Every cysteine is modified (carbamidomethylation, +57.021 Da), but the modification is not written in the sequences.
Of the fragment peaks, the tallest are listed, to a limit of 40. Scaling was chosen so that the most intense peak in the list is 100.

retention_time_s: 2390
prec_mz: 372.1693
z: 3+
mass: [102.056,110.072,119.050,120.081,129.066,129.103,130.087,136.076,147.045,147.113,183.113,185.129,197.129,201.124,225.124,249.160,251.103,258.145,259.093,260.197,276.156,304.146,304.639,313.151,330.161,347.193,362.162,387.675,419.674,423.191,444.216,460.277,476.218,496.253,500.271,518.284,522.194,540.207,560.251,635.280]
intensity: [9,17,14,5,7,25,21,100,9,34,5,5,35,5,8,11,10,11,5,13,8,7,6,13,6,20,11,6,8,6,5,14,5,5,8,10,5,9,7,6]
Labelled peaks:
147.11  y1 +K
276.16  y2 +E
423.19  y3 +M[Oxidation]
560.25  y4 +H
362.16  y5^2+ +Y
419.67  y6^2+ +D
476.22  y7^2+ +L
129.10  y1-18
130.09  y1-17
258.15  y2-18
496.25  y4-64
330.16  y5-64^2+
387.68  y6-64^2+
444.22  y7-64^2+
249.16  a2
102.06  imm E
110.07  imm H
136.08  imm Y
Proposed sequence: YLDYHM[Oxidation]EK
Estimated probability: 99%
Modifications: oxidation on M6
Chemical formula: C50H71N11O16S
Calculated monoisotopic mass: 1113.4801 Da
Error: +5.4 ppm
Explained intensity: 57%
Bonds covered: 7 of 7
From protein: Arsenite methyltransferase (AS3MT, Q9HBK9)
Residues: 114-121
Species: Homo sapiens
Order not shown by the fragments: none

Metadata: Sampled organism(s): Homo sapiens. Sample conditions: method: Q Exactive, LC-MS/MS. Enzyme used for proteolysis: trypsin. Fragmentation by HCD.